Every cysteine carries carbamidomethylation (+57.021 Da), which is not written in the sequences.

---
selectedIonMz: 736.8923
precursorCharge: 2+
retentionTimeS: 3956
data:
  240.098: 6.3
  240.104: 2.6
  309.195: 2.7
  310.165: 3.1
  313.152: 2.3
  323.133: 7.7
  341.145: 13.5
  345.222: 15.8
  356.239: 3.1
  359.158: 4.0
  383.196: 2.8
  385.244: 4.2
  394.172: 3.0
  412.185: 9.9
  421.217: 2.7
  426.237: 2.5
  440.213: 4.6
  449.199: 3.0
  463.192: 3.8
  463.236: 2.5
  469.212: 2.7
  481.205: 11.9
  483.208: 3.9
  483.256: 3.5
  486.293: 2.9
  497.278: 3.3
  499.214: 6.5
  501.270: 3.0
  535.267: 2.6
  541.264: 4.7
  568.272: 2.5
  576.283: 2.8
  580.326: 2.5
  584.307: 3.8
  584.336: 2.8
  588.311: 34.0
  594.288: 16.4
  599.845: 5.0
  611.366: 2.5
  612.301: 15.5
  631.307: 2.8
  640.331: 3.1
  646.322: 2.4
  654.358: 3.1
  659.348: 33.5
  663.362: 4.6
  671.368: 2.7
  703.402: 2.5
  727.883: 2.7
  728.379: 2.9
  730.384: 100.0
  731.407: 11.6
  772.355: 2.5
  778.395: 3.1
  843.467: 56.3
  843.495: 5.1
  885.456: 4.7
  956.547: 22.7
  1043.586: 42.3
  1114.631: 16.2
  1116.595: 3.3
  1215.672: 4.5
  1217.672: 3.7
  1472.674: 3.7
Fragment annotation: 345.222 -> y(3), 588.311 -> y(6), 659.348 -> y(7), 730.384 -> y(8), 843.467 -> y(9), 956.547 -> y(10), 1043.586 -> y(11), 1114.631 -> y(12), 1215.672 -> y(13), 359.158 -> b(3), 885.456 -> b(9), 663.362 -> y(14)-H2O++, 240.098 -> b(2)-H2O, 341.145 -> b(3)-H2O, 412.185 -> b(4)-H2O, 499.214 -> b(5)-H2O, 612.301 -> b(6)-H2O, 727.883 -> prec-H2O++, 728.379 -> prec-NH3++, 385.244 -> internal-ASLI
Candidates:
#1 EQTASLIAAGADGLR, probability 99%
PTMs: none
Molecular formula: C61H105N19O23
Mass error: +4.7 ppm
Explained intensity: 70%
Bonds covered: 9 of 14
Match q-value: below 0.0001
Source protein: Inosine-5'-monophosphate dehydrogenase (gua1, O14344)
Location: 314-328
Precursor neutral mass: 1471.770 Da
Order not shown by the fragments: E1-Q2, G10-D12, G13-R15

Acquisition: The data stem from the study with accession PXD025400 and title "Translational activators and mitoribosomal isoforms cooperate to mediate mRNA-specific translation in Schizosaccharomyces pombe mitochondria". Sample species: Schizosaccharomyces pombe 927. Protease: trypsin. Source instrument: timsTOF Pro.